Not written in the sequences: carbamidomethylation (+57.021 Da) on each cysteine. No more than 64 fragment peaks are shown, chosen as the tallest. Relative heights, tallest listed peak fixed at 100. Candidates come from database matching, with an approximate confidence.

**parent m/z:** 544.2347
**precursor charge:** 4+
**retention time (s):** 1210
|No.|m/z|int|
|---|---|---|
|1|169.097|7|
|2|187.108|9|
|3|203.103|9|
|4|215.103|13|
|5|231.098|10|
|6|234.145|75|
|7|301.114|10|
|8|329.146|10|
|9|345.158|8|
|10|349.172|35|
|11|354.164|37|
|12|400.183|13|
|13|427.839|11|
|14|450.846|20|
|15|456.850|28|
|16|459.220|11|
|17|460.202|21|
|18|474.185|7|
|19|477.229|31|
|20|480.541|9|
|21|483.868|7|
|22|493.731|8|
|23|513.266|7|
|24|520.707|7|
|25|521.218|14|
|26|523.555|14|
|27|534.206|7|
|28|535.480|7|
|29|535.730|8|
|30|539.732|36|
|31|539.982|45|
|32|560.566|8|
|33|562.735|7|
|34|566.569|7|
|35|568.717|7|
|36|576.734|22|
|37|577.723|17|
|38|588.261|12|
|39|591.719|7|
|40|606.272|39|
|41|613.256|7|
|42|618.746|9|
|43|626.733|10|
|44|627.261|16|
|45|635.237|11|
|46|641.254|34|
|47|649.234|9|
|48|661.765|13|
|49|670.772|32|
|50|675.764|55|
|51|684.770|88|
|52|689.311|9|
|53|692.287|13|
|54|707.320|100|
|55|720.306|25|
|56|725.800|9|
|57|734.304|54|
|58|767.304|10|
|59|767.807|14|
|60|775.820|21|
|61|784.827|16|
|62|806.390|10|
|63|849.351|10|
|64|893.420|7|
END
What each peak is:
ion	m/z
y(2)	234.145
y(3)	349.172
y(4)	477.229
y(5)	606.272
y(6)	707.320
y(6)++	354.164
y(7)	806.390
y(8)	893.420
y(14)++	767.304
b(2)	215.103
b(3)	329.146
b(4)	400.183
b(5)	513.266
y(4)-H2O	459.220
y(4)-NH3	460.202
y(5)-H2O	588.261
y(6)-H2O	689.311
y(6)-H2O++	345.158
a(2)	187.108
precursor-H2O++++	539.732
precursor-NH3++++	539.982
int TE-CO	203.103
int TE	231.098
int DNA	301.114
int TEQD	474.185
y(14)++ isotope	767.807
Shortlist:
  VDNALQSGNSQESVTEQDSK + a calcium ion in place of two protons (+37.947 Da) (site open) (90%)
Observed mass: 2172.910 Da

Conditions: Recorded for this sample: material: plasma. Digested with trypsin. Dissociation method: HCD.